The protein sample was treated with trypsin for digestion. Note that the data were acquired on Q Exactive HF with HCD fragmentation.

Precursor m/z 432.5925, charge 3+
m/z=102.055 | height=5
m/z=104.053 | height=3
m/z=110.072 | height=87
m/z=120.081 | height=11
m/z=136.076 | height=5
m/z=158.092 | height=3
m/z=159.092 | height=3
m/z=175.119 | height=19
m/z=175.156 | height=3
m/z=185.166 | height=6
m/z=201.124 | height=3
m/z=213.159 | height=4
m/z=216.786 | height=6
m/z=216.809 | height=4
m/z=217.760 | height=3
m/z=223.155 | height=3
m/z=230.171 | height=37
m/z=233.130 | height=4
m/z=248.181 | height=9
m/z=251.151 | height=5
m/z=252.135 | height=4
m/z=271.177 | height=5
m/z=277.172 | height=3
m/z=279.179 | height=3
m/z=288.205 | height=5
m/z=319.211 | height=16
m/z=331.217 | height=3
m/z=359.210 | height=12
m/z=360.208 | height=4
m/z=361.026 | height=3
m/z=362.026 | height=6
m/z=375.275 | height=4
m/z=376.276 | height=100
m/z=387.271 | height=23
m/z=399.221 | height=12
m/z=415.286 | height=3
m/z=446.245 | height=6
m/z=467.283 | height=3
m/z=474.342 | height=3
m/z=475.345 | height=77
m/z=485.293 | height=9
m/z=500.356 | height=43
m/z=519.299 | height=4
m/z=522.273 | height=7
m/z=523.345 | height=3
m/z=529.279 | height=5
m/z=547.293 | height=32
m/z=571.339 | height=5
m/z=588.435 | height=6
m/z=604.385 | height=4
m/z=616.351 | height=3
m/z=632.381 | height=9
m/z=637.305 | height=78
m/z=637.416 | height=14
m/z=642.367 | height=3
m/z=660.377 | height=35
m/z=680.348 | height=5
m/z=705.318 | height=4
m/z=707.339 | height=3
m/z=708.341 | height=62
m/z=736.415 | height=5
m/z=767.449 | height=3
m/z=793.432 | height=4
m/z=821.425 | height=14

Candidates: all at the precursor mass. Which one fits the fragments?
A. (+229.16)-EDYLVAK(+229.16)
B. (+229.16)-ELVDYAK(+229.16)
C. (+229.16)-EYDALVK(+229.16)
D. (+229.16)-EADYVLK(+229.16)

Best fit: C

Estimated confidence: 98%
Assigned peaks:
mz,ion
102.055,imm(E)
136.076,imm(Y)
185.166,LV-CO internal
213.159,LV internal
230.171,intact tag
331.217,a1
359.210,b1
376.276,y1
399.221,DALV internal
475.345,y2
522.273,b2
588.435,y3
637.305,b3
680.348,a4
708.341,b4
793.432,a5
821.425,b5